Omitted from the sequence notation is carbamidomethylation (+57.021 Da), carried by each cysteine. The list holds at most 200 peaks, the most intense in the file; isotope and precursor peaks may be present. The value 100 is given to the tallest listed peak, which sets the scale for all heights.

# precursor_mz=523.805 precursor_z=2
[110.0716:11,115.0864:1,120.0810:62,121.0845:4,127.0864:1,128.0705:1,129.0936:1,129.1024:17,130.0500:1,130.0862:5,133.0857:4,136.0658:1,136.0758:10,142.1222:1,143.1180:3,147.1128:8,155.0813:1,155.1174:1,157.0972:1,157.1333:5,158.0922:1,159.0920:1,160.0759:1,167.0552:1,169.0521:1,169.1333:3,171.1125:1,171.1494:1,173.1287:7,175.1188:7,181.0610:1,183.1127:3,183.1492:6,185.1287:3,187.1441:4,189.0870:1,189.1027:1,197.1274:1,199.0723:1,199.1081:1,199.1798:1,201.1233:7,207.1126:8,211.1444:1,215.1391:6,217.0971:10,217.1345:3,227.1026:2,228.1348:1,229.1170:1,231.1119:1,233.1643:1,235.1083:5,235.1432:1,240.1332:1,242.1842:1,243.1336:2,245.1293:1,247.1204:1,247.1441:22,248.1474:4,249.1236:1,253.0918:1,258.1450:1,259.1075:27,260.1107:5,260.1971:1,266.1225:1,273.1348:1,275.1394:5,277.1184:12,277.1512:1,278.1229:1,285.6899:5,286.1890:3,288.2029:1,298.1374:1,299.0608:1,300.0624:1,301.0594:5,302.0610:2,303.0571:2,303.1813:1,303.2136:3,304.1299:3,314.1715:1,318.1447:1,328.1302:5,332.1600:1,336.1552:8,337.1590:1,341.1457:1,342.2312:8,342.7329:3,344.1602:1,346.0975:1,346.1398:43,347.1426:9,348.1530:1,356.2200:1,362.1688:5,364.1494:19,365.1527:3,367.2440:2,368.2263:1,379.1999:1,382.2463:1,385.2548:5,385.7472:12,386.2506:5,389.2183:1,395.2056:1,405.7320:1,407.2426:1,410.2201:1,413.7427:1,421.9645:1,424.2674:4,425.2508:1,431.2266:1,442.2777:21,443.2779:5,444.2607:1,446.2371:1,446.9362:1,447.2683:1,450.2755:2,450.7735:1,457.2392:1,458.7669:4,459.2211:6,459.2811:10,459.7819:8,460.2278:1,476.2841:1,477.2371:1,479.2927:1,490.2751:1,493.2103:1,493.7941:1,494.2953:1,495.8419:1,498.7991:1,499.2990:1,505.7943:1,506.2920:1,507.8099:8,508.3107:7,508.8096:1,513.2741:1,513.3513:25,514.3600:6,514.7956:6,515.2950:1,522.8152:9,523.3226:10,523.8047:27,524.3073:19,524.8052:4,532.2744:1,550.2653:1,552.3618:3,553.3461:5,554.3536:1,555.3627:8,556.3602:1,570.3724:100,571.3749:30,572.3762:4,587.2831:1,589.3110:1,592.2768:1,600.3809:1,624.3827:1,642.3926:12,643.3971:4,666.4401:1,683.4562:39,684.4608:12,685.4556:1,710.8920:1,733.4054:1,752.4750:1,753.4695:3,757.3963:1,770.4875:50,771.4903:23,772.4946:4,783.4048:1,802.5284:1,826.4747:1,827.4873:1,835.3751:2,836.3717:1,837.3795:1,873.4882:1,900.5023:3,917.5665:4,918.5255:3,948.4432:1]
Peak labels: 147.11 is y1, 303.21 is y2, 513.35 is y4, 570.37 is y5, 285.69 is y5²⁺, 683.46 is y6, 342.23 is y6²⁺, 770.49 is y7, 385.75 is y7²⁺, 459.28 is y8²⁺, 130.05 is b1, 277.12 is b2, 364.15 is b3, 477.24 is b4, 900.50 is b8, 129.10 is y1-H2O, 130.09 is y1-NH3, 553.35 is y5-NH3, 752.48 is y7-H2O, 450.28 is y8-H2O²⁺, 259.11 is b2-H2O, 346.14 is b3-H2O, 459.22 is b4-H2O, 249.12 is a2, 336.16 is a3, 514.80 is precursor-H2O²⁺, 523.80 is precursor²⁺, 127.09 is internal GP-CO, 143.12 is internal LG-CO, 155.08 is internal GP, 171.11 is internal LG, 173.13 is internal SL-CO, 183.11 is internal SL-H2O, 183.15 is internal PL-CO, 201.12 is internal SL, 207.11 is internal FS-CO, 211.14 is internal PL, 217.10 is internal FS-H2O, 235.11 is internal FS, 240.13 is internal SLG-H2O, 258.15 is internal SLG, 367.24 is internal PLR, 424.27 is internal GPLR, 120.08 is imm. F, 121.08 is imm. F+i, 260.11 is b2-H2O+i, 278.12 is b2+i, 286.19 is y5²⁺+i, 337.16 is a3+i, 342.73 is y6²⁺+i, 347.14 is b3-H2O+i, 365.15 is b3+i, 386.25 is y7²⁺+i, 450.77 is y8-H2O²⁺+i, 459.78 is y8²⁺+i, 460.23 is b4-H2O+i, 515.30 is precursor-H2O²⁺+i, 524.31 is precursor²⁺+i, 524.81 is precursor²⁺+2i, 554.35 is y5-NH3+i, 571.37 is y5+i, 572.38 is y5+2i, 684.46 is y6+i, 771.49 is y7+i, 772.49 is y7+2i
Candidates, best first:
#1 [+42.0106]-SFSLGPLRK - 99%
PTMs: acetylation on the N-terminus; Theoretical neutral mass: 1045.5920 Da; Intensity explained: 69%; Organism: Homo sapiens

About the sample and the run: The origin of the sample is Homo sapiens. Digestion protease: trypsin. The peptide ions were fragmented by HCD.